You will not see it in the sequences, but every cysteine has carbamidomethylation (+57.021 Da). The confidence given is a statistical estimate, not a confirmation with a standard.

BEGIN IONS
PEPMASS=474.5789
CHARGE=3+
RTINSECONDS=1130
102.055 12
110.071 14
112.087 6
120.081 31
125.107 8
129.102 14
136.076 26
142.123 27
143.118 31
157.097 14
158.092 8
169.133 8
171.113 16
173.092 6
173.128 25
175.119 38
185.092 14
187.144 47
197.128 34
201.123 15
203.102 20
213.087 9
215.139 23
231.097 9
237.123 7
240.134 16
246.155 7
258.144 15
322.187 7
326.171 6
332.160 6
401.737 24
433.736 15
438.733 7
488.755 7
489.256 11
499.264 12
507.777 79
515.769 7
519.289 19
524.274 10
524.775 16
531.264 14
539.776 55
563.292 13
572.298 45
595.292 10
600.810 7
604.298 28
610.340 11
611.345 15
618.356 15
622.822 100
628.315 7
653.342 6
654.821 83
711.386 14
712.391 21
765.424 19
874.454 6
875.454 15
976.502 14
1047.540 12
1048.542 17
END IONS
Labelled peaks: 175.119 = y1 +R; 322.187 = y2 +F; 433.736 = y6^2; 539.776 = y8^2 +PD; 604.298 = y9^2 +E; 654.821 = y10^2 +T; 215.139 = b2 +IT; 158.092 = y1-NH3; 401.737 = y6-CH4SO^2; 507.777 = y8-CH4SO^2; 531.264 = y8-NH3^2; 572.298 = y9-CH4SO^2; 595.292 = y9-H2O^2; 622.822 = y10-CH4SO^2; 197.128 = b2-H2O; 326.171 = b3-H2O; 187.144 = a2; 102.055 = E immonium; 112.087 = R-NH3 immonium; 120.081 = F immonium
ID: ITEPDRQIM(ox)FR (0.99)
Elemental formula: C61H100N18O19S; Monoisotopic mass: 1420.7133 Da; Mass error: +1.1 ppm; Matched intensity: 53%; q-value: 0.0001; Source protein: Glutamate dehydrogenase (gdh, C7G5J4); Species: Roseburia intestinalis; Observed mass: 1420.715 Da; Stretches of unproven order: P4-D5, R6-M9

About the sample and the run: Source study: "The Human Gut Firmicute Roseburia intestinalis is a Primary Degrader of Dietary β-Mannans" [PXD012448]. The biological material was derived from Roseburia intestinalis L1-82. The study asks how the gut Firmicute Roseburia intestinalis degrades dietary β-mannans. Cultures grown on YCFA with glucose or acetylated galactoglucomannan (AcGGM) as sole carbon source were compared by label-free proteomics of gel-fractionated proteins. Experimental condition: strain: L1-82; genome: PRJNA30005; medium: YCFA with 0.5% glucose; time: mid-exponential phase. Enzyme used for proteolysis: trypsin. Fragmentation by HCD; spectra measured on Q Exactive.